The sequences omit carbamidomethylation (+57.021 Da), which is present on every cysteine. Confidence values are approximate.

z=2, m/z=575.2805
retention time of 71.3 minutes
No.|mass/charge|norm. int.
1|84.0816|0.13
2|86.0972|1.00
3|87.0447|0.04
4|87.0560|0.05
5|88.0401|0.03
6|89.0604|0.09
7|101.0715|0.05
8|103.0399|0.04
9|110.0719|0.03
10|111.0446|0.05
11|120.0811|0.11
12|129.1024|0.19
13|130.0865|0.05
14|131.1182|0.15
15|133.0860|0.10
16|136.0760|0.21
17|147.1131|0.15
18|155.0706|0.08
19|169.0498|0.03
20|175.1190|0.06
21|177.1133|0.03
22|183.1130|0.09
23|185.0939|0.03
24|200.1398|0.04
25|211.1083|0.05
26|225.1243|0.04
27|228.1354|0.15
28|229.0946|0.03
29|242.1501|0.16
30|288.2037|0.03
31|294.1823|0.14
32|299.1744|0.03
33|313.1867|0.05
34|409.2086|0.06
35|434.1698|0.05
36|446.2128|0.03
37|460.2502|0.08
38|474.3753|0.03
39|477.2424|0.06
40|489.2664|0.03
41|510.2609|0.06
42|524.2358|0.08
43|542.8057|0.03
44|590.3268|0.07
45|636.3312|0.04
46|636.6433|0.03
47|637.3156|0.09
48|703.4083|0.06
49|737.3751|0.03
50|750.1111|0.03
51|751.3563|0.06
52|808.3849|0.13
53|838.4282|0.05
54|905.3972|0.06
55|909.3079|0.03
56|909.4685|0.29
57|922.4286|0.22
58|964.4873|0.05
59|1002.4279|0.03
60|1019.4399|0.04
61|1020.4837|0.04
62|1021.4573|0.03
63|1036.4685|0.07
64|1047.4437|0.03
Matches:
#1 LNNGNLDDFK (almost certain)
Formula: C49H76N14O18 | Bonds covered: 9 of 9 | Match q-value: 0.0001 | Taxon: Saccharomyces cerevisiae | Stretches of unproven order: none
Fragment annotation:
K-NH3 immonium	84.0816
L/I immonium	86.0972
N immonium	87.0560
D immonium	88.0401
F immonium	120.0811
y1-H2O	129.1024
y1-NH3	130.0865
y1	147.1131
a2	200.1398
b2-NH3	211.1083
b2	228.1354
NN internal	229.0946
y2	294.1823
y3	409.2086
y4	524.2358
y5	637.3156
y6	751.3563
y7	808.3849
y8-NH3	905.3972
y8	922.4286
y9-NH3	1019.4399
y9	1036.4685

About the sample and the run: Organism: Saccharomyces cerevisiae. FLAG-tagged Xrn1 interactome affinity purified from yeast, separated by SDS-PAGE, in-gel trypsin digestion, LC-MS/MS on Q Exactive. Conditions of this sample: treatment: anti-FLAG pull-down (bait Xrn1-FLAG); extract: SDS-PAGE in-gel tryptic digest. Digestion enzyme: trypsin. Spectra from Q Exactive, fragmentation method HCD.